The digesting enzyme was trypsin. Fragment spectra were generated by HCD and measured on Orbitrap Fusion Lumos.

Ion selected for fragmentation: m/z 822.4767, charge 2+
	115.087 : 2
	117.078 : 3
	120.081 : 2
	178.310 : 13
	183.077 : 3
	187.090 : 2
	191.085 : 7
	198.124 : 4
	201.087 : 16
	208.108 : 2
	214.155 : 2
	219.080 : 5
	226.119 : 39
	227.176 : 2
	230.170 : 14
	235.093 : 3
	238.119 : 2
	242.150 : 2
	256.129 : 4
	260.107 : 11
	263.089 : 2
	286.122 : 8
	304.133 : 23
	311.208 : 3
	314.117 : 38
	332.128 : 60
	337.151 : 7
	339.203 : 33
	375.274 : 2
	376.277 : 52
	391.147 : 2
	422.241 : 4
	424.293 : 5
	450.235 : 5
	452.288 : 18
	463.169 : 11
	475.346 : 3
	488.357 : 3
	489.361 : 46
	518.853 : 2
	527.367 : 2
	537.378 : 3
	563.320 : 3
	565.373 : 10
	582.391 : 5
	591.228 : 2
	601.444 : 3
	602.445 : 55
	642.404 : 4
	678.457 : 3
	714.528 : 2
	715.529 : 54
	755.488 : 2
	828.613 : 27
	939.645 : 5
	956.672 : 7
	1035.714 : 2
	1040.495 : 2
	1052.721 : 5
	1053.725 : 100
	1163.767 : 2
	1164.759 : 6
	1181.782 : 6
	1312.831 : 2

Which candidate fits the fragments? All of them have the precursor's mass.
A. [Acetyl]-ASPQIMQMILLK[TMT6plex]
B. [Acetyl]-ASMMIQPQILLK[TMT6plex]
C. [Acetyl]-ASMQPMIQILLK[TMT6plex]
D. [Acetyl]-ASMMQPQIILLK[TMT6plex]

Result: D, [Acetyl]-ASMMQPQIILLK[TMT6plex].

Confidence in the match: 0.99
Peak annotations: b2-18 = 183.08 | int(SM-28) = 191.09 | int(QP-28) = 198.12 | b2 = 201.09 | int(QI-28) = 214.16 | int(SM) = 219.08 | int(QP) = 226.12 | int(II) = 227.18 | whole tag = 230.17 | int(MM-28) = 235.09 | int(QI) = 242.15 | int(MQ) = 260.11 | int(MM) = 263.09 | a3 = 304.13 | b3-18 = 314.12 | b3 = 332.13 | int(PQI) = 339.20 | y1 = 376.28 | int(MMQ) = 391.15 | int(PQII) = 452.29 | b4 = 463.17 | y2 = 489.36 | y7-17^2+ = 518.85 | y7^2+ = 527.37 | int(PQIIL) = 565.37 | b5 = 591.23 | y3 = 602.45 | int(PQIILL) = 678.46 | y4 = 715.53 | y5 = 828.61 | y6-17 = 939.65 | y6 = 956.67 | y7 = 1053.73 | y8-17 = 1164.76 | y8 = 1181.78 | y9 = 1312.83